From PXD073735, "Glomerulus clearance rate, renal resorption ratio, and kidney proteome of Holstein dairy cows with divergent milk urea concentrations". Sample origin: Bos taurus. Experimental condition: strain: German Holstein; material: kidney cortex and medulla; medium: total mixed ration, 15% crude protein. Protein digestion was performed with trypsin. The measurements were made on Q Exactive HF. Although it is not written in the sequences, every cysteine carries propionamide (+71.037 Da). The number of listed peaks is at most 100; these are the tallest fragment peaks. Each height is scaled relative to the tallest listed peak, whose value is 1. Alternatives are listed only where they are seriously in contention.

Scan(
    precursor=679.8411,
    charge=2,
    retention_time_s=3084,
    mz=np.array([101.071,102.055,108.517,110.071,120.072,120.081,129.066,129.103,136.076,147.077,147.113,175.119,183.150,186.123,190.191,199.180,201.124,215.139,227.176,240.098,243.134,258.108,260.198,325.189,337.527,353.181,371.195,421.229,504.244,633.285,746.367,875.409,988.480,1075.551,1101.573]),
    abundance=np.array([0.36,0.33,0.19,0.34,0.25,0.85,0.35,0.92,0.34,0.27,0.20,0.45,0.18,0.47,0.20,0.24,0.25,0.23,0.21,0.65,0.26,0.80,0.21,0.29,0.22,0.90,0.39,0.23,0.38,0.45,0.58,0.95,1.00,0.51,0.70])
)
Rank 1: EQLLELEAEER (confident)
Mods: none
Bonds covered: 7 of 10
Order not shown by the fragments: E1-Q2, A8-E10
Marked peaks: 101.07 imm. Q; 102.06 a1; 175.12 y1; 199.18 int(LL-CO); 215.14 int(LE-CO); 227.18 int(LL); 240.10 b2-H2O; 243.13 int(LE); 258.11 b2; 353.18 b3-H2O; 371.20 b3; 504.24 y4; 633.29 y5; 746.37 y6; 875.41 y7; 988.48 y8; 1101.57 y9